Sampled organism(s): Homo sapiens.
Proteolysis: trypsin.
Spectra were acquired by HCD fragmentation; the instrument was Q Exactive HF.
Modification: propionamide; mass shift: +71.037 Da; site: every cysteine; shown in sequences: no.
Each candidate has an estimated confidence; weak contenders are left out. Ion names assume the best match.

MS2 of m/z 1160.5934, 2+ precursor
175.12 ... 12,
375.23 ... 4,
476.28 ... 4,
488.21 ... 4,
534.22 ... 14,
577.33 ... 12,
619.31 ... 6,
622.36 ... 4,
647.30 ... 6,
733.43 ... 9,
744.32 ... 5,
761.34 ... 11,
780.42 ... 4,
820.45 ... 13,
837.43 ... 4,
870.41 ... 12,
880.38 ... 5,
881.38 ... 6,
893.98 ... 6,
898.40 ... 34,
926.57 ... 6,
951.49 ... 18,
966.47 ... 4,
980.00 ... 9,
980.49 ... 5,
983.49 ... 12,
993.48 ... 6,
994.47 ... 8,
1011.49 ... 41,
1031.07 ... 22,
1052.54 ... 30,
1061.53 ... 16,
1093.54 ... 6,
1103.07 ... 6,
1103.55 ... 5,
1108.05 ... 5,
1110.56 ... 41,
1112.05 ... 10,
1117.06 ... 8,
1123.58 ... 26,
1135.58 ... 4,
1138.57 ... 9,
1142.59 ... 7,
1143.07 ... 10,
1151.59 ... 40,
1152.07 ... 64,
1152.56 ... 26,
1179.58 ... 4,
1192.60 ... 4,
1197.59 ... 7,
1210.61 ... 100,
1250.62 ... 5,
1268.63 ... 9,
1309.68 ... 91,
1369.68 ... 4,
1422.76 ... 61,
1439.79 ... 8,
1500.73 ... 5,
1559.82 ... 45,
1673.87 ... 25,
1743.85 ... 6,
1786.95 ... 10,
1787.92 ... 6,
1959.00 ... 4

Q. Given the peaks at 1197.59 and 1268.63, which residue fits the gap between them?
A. Taking the difference yields 71.04, in agreement with alanine (A), residue mass 71.04.

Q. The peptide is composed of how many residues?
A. Number of residues: 22.

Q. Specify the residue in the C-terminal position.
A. Arginine, written R.

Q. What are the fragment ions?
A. 175.12 (y1) | 375.23 (y3) | 476.28 (y4) | 534.22 (b5) | 577.33 (y5) | 619.31 (a6) | 647.30 (b6) | 733.43 (y7) | 744.32 (b7-NH3) | 761.34 (b7) | 780.42 (y15++) | 820.45 (y8) | 837.43 (y16++) | 870.41 (a8) | 881.38 (b8-NH3) | 893.98 (y17++) | 898.40 (b8) | 951.49 (y9) | 980.00 (y19++) | 983.49 (a9) | 993.48 (b9-H2O) | 994.47 (b9-NH3) | 1011.49 (b9) | 1052.54 (y10) | 1061.53 (y20++) | 1093.54 (b10-NH3) | 1103.55 (y21-NH3++) | 1110.56 (b10) | 1112.05 (y21++) | 1123.58 (y11) | 1151.59 (precursor-H2O++) | 1152.07 (precursor-NH3++) | 1179.58 (b11-H2O) | 1192.60 (y12-H2O) | 1197.59 (b11) | 1210.61 (y12) | 1250.62 (b12-H2O) | 1268.63 (b12) | 1309.68 (y13) | 1369.68 (b13) | 1422.76 (y14) | 1500.73 (b14) | 1559.82 (y15) | 1673.87 (y16) | 1743.85 (b17) | 1786.95 (y17) | 1959.00 (y19)

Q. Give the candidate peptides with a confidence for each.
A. PTYGDLNHLVSATMSGVTTSLR, probability 99%

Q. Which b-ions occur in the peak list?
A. b5, b6, b7, b8, b9, b10, b11, b12, b13, b14 and b17.

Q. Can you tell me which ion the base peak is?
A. Peak m/z 1210.61 -> y12: the last 12 residues (SATMSGVTTSLR), charge 1+.

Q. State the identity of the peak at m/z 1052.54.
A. m/z: 1052.54 | Ion: y10 | Description: the last 10 residues (TMSGVTTSLR), charge 1+

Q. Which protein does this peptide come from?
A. Tubulin beta-3 chain (TUBB3, Q13509), residues 220 to 241; the same sequence is also encoded elsewhere (other genes: 1).